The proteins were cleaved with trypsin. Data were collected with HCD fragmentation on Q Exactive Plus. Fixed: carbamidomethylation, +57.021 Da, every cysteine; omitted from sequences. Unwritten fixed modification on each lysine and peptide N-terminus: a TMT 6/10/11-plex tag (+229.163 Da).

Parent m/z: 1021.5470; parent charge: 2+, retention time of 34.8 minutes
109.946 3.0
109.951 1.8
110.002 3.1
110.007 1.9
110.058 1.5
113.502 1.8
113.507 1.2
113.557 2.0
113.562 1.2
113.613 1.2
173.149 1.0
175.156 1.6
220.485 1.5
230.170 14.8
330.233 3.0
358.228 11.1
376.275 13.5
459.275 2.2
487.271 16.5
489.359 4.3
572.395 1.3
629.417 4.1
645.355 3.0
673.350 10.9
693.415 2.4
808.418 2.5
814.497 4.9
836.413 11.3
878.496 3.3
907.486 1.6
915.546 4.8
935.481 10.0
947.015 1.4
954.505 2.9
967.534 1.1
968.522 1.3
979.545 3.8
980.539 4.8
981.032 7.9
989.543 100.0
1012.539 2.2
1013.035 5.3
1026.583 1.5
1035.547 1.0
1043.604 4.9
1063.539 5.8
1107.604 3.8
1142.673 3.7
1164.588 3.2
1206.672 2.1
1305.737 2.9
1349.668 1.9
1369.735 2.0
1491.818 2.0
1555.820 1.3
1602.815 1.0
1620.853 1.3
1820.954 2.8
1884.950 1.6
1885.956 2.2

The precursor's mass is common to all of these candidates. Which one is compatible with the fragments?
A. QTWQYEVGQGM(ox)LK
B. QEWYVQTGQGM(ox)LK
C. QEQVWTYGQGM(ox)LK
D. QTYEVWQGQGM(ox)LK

The answer is QEWYVQTGQGM(ox)LK, option B. Count of matched b and y ions: 9 for A, 17 for B, 9 for C and 8 for D.

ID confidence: 99%
Interpreted peaks: y(1) 376.28 | y(2) 489.36 | y(4) 693.42 | y(6) 878.50 | y(7) 979.55 | y(8) 1107.60 | y(9) 1206.67 | y(10) 1369.74 | y(11) 1555.82 | b(1) 358.23 | b(2) 487.27 | b(3) 673.35 | b(4) 836.41 | b(5) 935.48 | b(6) 1063.54 | b(7) 1164.59 | b(9) 1349.67 | y(3)-CH4SO 572.40 | y(4)-CH4SO 629.42 | y(6)-CH4SO 814.50 | y(7)-CH4SO 915.55 | y(8)-CH4SO 1043.60 | y(9)-CH4SO 1142.67 | y(10)-CH4SO 1305.74 | y(11)-CH4SO 1491.82 | y(12)-CH4SO 1620.85 | b(12)-CH4SO 1602.82 | a(1) 330.23 | a(2) 459.28 | a(3) 645.36 | a(4) 808.42 | a(5) 907.49 | a(6) 1035.55 | p-CH4SO(2+) 989.54 | p-H2O(2+) 1012.54 | p-NH3(2+) 1013.04 | cleaved tag 230.17